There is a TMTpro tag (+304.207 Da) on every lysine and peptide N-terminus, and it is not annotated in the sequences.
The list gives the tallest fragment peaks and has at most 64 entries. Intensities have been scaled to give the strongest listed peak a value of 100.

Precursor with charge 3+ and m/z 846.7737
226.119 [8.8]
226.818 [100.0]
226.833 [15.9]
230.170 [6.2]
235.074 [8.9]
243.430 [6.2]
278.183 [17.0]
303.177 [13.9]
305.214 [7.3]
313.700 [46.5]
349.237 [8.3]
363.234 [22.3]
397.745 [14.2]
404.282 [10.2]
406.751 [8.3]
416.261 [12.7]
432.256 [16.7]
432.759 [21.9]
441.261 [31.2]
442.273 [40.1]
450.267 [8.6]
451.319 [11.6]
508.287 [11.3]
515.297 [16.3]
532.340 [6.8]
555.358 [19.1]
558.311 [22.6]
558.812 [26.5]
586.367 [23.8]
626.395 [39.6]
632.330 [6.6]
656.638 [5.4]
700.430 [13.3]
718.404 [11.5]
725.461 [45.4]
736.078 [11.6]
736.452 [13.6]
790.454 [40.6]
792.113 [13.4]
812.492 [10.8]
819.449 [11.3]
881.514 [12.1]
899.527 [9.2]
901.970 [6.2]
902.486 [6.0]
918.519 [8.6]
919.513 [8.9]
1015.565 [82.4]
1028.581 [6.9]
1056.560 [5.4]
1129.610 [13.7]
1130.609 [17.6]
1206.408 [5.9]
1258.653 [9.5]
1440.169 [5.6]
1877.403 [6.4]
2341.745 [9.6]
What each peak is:
m/z 303.177: y2 +QR
m/z 416.261: y3 +L
m/z 586.367: y5 +GL
m/z 790.454: y7 +GF
m/z 918.519: y8 +Q
m/z 1015.565: y9 +P
m/z 508.287: y9++
m/z 1129.610: y10 +N
m/z 1258.653: y11 +E
m/z 442.273: b1 +H
m/z 555.358: b2 +L
m/z 278.183: b2++
m/z 626.395: b3 +A
m/z 313.700: b3++
m/z 725.461: b4 +V
m/z 363.234: b4++
m/z 812.492: b5 +S
m/z 406.751: b5++
m/z 899.527: b6 +S
m/z 450.267: b6++
m/z 397.745: b5-H2O++
m/z 881.514: b6-H2O
m/z 441.261: b6-H2O++
m/z 1028.581: b7-H2O
m/z 558.311: b8-H2O++
m/z 226.119: int. PQ
m/z 235.074: int. SM(ox)
m/z 305.214: tag ion
m/z 558.812: b8-H2O++ iso1
m/z 1130.609: y10 iso1
Plausible peptides:
* HLAVSSFSM(ox)ENPQGFGLLQR, moderate
* HLAVSSYAM(ox)ENPQGFGLLQR, very weak
Different peptides fit this precursor.
Measured neutral mass: 2537.299 Da

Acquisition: Peptides were produced with trypsin as the protease. Mass spectrometer used: Orbitrap Fusion Lumos.